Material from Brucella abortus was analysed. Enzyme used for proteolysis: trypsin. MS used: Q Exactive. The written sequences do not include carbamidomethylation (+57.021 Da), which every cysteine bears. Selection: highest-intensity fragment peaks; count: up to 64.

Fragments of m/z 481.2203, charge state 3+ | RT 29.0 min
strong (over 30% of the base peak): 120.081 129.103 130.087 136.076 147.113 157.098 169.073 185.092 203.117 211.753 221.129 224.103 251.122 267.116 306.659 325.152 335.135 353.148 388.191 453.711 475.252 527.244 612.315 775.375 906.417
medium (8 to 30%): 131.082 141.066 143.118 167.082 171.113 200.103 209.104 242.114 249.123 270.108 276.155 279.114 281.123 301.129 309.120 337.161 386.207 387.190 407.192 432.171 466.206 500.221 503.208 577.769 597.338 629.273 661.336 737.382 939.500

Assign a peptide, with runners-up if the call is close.
EGTTFMYHAQEK (confident, 99%)

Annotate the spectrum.
ion	m/z
y1 +K	147.113
y2 +E	276.155
y4 +AQ	475.252
y5 +H	612.315
y5(2+)	306.659
y6 +Y	775.375
y6(2+)	388.191
y7 +M	906.417
y7(2+)	453.711
y8(2+) +F	527.244
y9(2+) +T	577.769
y1-H2O	129.103
y1-NH3	130.087
y3-H2O	386.207
y3-NH3	387.190
b3-H2O	270.108
internal-AQ	200.103
internal-HA	209.104
internal-TF-CO	221.129
internal-TF	249.123
internal-YH	301.129
internal-HAQ	337.161
internal-GTTF	407.192
internal-MYH	432.171
internal-HAQE	466.206
internal-MYHA	503.208
imm. F	120.081
imm. Y	136.076

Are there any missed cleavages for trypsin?
Zero missed sites.

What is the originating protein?
nitrate reductase (quinone) (narG, Q577B4), residues 1159 to 1170.

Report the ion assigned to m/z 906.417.
The annotation at m/z 906.417 is y7, which stands for the last 7 residues (MYHAQEK), charge 1+.